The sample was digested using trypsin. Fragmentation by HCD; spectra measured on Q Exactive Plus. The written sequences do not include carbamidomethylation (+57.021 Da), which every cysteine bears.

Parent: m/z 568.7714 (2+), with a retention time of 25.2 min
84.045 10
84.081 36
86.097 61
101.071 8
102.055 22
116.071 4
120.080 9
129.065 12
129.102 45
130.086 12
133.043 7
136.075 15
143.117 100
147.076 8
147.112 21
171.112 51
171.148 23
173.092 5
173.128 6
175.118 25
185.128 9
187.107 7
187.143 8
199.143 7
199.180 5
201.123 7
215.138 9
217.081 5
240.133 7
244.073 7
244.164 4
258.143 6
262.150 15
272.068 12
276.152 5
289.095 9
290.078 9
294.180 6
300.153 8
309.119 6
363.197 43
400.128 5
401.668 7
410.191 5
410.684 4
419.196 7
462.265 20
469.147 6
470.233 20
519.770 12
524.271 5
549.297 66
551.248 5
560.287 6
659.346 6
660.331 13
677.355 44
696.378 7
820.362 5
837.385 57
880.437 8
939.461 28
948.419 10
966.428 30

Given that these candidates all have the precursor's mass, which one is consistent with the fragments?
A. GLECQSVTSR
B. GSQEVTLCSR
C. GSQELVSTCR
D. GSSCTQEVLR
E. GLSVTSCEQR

Selected: A, GLECQSVTSR. Matched b and y ions by option: 11 for A, 2 for B, 1 for C, 1 for D and 4 for E.

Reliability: very high, 99%
Identified fragments:
143.12	a2
549.30	y5
86.10	imm. L/I
837.39	y7
171.11	b2
677.36	y6
363.20	y3
966.43	y8
175.12	y1
102.06	imm. E
462.27	y4
262.15	y2
660.33	y6-NH3
272.07	EC-H2O internal
948.42	y8-H2O
84.05	imm. E-H2O
289.10	CQ internal
290.08	EC internal
101.07	imm. Q
300.15	b3
133.04	imm. C(cam)
419.20	y7++
187.11	SV internal
201.12	VT internal
659.35	y6-H2O
173.13	VT-CO internal
820.36	y7-NH3
410.19	y7-H2O++
410.68	y7-NH3++